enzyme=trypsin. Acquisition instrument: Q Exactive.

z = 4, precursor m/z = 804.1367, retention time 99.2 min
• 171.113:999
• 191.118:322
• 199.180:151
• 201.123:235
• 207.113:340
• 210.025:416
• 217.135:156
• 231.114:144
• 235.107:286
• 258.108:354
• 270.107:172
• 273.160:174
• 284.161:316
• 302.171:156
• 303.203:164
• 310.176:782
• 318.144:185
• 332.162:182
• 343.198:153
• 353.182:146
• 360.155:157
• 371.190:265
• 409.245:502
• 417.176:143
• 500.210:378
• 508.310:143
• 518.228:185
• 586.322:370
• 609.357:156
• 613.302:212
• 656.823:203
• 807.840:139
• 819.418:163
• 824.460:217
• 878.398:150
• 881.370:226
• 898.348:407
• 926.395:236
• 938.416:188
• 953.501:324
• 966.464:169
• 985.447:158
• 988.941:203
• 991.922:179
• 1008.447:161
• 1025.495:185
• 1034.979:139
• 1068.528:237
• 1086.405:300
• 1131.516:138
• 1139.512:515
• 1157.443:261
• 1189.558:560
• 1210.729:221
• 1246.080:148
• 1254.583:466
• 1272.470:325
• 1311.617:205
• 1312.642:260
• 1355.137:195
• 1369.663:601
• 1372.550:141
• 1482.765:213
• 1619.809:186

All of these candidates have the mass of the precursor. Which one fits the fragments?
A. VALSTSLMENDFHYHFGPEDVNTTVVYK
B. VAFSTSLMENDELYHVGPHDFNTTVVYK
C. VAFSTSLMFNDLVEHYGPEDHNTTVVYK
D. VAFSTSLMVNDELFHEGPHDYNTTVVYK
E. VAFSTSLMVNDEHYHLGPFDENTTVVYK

(E)
b and y ions that find a matching peak: 6 for A, 8 for B, 7 for C, 8 for D and 15 for E.

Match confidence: 99%
Peak labels: 171.113 b2 | 310.176 y2 | 1369.663 y12 | 1139.512 y19++ | 409.245 y3 | 1254.583 y21++ | 953.501 y8 | 284.161 int(TSL-H2O) | 1312.642 y11 | 1068.528 y9 | 824.460 y7 | 1482.765 y13 | 656.823 y11++ | 1619.809 y14 | 332.162 int(SLM) | 819.418 b8-H2O | 360.155 int(PFD) | 609.357 y5 | 302.171 int(TSL) | 1246.080 y21-NH3++ | 417.176 int(GPFD) | 508.310 y4